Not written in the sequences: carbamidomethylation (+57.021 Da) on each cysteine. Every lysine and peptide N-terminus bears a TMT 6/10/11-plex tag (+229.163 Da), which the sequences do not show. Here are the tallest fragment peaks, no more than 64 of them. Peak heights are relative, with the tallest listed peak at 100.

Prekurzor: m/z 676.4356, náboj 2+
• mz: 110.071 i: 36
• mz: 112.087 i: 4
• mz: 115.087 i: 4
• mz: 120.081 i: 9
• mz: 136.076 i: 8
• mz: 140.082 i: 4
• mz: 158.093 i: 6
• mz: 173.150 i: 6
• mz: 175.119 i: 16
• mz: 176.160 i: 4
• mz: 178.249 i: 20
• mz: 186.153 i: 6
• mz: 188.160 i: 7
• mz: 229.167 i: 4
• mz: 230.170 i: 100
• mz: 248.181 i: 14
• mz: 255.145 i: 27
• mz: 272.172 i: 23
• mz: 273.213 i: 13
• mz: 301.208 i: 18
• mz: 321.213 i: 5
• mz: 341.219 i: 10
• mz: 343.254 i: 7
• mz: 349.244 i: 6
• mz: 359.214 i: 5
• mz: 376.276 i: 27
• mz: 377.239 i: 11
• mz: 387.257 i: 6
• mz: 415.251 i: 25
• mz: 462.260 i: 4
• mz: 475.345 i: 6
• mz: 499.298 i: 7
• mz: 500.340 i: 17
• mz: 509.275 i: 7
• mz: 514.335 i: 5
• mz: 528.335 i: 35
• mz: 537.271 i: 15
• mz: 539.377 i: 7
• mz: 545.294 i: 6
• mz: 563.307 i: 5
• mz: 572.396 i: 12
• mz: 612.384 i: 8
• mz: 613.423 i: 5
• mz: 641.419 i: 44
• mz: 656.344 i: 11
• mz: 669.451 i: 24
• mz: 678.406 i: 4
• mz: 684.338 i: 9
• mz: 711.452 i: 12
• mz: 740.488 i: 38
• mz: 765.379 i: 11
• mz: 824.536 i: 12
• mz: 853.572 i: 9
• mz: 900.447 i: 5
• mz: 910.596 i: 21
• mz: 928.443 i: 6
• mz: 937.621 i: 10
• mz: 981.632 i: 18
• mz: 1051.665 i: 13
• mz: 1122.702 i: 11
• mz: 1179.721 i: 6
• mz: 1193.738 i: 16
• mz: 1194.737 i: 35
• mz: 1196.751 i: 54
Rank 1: ANLIVLGAVPR
Est. probability: 0.99
Modified residues: only the fixed ones | Chemical formula: C59[13C]4H111N16[15N]O15 | Share of listed intensity explained: 53% | Protein: Armadillo repeat-containing protein 8 (ARMC8, Q8IUR7) | Residues: 55-65
Peak annotations: 112.09 -> R-17 immonium, 158.09 -> y1-17, 175.12 -> y1, 230.17 -> tag ion, 255.15 -> y2-17, 272.17 -> y2, 273.21 -> a1, 301.21 -> b1, 341.22 -> internal NLI, 387.26 -> a2, 415.25 -> b2, 499.30 -> y5, 500.34 -> a3, 528.34 -> b3, 612.38 -> y6, 613.42 -> a4, 641.42 -> b4, 711.45 -> y7, 740.49 -> b5, 824.54 -> y8, 853.57 -> b6, 910.60 -> b7, 937.62 -> y9, 981.63 -> b8, 1051.67 -> y10

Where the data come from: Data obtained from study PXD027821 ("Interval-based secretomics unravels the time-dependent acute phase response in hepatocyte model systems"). Species of origin: Homo sapiens. The study measures time-resolved protein secretion of the hepatocyte cell lines HepG2 and HepaRG after acute-phase stimulation with IL1b or IL6, using short serum-free collection windows over several days. It also tests ADAM and matrix metalloprotease inhibitors, such as TAPI-0, for their effect on cell surface shedding. Samples were multiplexed with TMT labels. Experimental condition: material: secretome (cell culture supernatant). Digestion was done with trypsin. Acquisition was done on Q Exactive.